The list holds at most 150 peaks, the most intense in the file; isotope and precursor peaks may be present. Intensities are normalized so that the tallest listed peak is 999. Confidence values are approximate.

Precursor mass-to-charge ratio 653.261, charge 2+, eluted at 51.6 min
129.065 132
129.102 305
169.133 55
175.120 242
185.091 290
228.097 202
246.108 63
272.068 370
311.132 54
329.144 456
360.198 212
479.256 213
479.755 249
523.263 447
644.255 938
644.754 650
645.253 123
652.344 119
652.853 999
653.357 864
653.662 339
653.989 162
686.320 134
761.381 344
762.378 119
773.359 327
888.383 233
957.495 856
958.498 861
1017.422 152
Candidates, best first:
1. QC(cam)EDSYYANR, probability 0.99
Mods: carbamidomethylation on C2 | Elemental formula: C53H76N16O21S | Theoretical neutral mass: 1304.5092 Da | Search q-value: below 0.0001 | Precursor neutral mass: 1304.507 Da | Stretches of unproven order: Q1-C2, A8-N9
Peak identities:
175.120  y1
272.068  b2-17
360.198  y3
523.263  y4
644.255  precursor-18(2+)
644.754  precursor-18(2+) 13C
645.253  precursor-18(2+) 13C2
686.320  y5
773.359  y6
888.383  y7
1017.422  y8

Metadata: Sample origin: Pseudomonas putida KT2440. Recorded for this sample: strain: PaW85 (KT2440 isogenic); material: whole cells; genotype: truA deletion; medium: M9 glucose + casamino acids; time: mid-log phase. The proteins had been digested by trypsin. Instrument | LTQ Orbitrap XL.